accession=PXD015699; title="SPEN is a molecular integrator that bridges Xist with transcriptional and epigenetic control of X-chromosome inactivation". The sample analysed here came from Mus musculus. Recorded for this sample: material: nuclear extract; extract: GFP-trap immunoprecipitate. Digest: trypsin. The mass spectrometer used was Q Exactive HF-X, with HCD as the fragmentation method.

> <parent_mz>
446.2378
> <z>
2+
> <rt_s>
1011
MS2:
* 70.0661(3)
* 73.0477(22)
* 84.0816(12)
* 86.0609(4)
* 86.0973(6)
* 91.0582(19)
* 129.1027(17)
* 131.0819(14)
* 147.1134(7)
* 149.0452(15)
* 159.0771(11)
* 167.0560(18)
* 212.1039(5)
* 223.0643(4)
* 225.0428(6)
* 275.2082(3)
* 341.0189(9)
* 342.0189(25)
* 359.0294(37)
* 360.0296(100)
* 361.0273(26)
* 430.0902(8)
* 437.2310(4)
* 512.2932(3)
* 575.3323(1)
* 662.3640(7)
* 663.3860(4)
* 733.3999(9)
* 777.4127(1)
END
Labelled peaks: 84.08 [imm(K-NH3)]; 129.10 [y1-H2O]; 131.08 [a2]; 147.11 [y1]; 159.08 [b2]; 212.10 [b3-H2O]; 275.21 [y2]; 437.23 [prec-H2O^2]; 575.33 [y4]; 662.36 [y5]; 733.40 [y6]
Top hit: GTASNWKK, 99%
Modifications: none; Theoretical neutral mass: 890.4610 Da; Share of listed intensity explained: 23%; Backbone bonds with an ion: 5 of 7; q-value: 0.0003; Taxon: Mus musculus; Observed mass: 890.461 Da; Order not shown by the fragments: G1-T2, N5-W6